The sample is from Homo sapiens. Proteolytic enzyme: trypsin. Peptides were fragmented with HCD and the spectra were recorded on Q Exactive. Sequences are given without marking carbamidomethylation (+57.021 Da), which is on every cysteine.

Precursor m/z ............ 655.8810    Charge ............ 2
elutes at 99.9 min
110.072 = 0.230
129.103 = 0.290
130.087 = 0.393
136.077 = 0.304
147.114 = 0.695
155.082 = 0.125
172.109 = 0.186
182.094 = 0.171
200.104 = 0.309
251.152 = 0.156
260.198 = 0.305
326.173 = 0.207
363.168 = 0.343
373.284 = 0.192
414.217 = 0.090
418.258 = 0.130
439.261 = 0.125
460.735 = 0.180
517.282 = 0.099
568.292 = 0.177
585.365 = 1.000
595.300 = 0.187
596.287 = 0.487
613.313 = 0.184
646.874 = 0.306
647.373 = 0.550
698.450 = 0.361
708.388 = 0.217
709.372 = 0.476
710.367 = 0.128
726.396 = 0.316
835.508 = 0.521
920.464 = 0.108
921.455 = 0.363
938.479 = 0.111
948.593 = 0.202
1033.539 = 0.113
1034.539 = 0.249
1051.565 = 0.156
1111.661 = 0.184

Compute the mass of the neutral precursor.
By the relation M = (m/z − 1.00728) × 2, M is 1309.747 Da.

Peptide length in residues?
The peptide is 11 residues long.

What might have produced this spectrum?
1) QAYLHIPDIIK | 0.99

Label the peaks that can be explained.
y1: 147.11
y2: 260.20
y3: 373.28
y5: 585.37
y6: 698.45
y7: 835.51
y7 2+: 418.26
y8: 948.59
y9: 1111.66
b2: 200.10
b3: 363.17
b5: 613.31
b6: 726.40
b8: 938.48
b9: 1051.57
y1-H2O: 129.10
y1-NH3: 130.09
b2-H2O: 182.09
b5-H2O: 595.30
b5-NH3: 596.29
b6-H2O: 708.39
b6-NH3: 709.37
b8-H2O: 920.46
b8-NH3: 921.46
b8-H2O 2+: 460.74
b9-NH3: 1034.54
b9-H2O 2+: 517.28
a2: 172.11
parent-H2O 2+: 646.87
parent-NH3 2+: 647.37
int. LH: 251.15
int. IPD: 326.17
int. YLH: 414.22
int. IPDI: 439.26
Imm-H: 110.07
Imm-Y: 136.08